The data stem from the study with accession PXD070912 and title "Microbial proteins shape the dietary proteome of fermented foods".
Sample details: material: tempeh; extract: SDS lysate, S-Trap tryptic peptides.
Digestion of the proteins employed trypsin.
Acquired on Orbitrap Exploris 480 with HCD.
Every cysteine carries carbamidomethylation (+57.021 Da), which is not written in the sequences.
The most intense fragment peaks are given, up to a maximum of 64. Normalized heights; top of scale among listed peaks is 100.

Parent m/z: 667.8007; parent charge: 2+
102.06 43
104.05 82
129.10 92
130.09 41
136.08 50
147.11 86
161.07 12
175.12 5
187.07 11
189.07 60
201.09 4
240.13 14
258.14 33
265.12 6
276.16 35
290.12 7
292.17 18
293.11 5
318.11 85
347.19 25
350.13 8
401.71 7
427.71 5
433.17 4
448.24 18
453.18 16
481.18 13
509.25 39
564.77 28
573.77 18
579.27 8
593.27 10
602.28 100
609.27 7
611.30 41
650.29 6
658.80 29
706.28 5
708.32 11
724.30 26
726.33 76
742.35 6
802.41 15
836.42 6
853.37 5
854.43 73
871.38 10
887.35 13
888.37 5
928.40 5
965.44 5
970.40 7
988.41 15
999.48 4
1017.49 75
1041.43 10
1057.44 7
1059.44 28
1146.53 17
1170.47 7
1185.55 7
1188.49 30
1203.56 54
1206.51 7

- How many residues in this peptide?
  Number of residues: 11.

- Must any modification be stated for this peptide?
  No, nothing to report.

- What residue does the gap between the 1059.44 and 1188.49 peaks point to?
  Observed difference: 129.05. Matching residue: glutamate (E). Residue mass: 129.04.

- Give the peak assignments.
  147.11  y1+
276.16  y2+
347.19  y3+
448.24  y4+
611.30  y5+
726.33  y6+
854.43  y7+
427.71  y7++
1017.49  y8+
509.25  y8++
1146.53  y9+
573.77  y9++
1203.56  y10+
602.28  y10++
189.07  b2+
318.11  b3+
481.18  b4+
609.27  b5+
724.30  b6+
887.35  b7+
988.41  b8+
1059.44  b9+
1188.49  b10+
129.10  y1-H2O+
130.09  y1-NH3+
258.14  y2-H2O+
708.32  y6-H2O+
836.42  y7-H2O+
999.48  y8-H2O+
564.77  y9-H2O++
1185.55  y10-H2O+
593.27  y10-H2O++
970.40  b8-H2O+
1041.43  b9-H2O+
1170.47  b10-H2O+
161.07  a2+
290.12  a3+
453.18  a4+
658.80  p-H2O++
187.07  internal GE
201.09  internal AE
265.12  internal YT
292.17  internal YK
293.11  internal EY
350.13  internal GEY
102.06  Imm-E
104.05  Imm-M
136.08  Imm-Y

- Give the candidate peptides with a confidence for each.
  1. MGEYKDYTAEK (prob. 0.99)